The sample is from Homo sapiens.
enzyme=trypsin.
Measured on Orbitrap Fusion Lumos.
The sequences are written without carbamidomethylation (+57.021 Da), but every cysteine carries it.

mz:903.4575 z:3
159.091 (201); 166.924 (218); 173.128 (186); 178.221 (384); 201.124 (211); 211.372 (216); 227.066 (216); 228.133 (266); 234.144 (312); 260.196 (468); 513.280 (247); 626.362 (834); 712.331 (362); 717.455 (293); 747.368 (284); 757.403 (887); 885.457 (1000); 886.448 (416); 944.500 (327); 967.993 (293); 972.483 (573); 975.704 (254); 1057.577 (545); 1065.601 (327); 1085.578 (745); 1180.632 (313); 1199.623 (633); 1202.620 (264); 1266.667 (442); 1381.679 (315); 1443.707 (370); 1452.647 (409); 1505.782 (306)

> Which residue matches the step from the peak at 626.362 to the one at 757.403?
Gap of 131.041 observed, consistent with residue mass 131.040 for methionine (M).

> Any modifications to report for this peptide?
Negative.

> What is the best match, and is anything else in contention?
IRNELMQSLNQDSNSNFKDTLLK
Certainty: very high, 99%

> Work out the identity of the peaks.
885.46: b7+; 757.40: b6+; 626.36: b5+; 1085.58: b9+; 1199.62: b10+; 972.48: b8+; 1057.58: a9+; 260.20: y2+; 1266.67: y11+; 1065.60: y9+; 944.50: a8+; 1381.68: y12+; 717.46: y6+; 228.13: int. LN; 513.28: b4+; 201.12: int. SL; 173.13: int. SL-CO

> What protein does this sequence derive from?
Thyroid receptor-interacting protein 11 (TRIP11, Q15643), residues 623 to 645.

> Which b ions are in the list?
b4, b5, b6, b7, b8, b9 and b10.

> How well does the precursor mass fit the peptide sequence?
Error in ppm: -3.4 (calculated m/z 903.4606).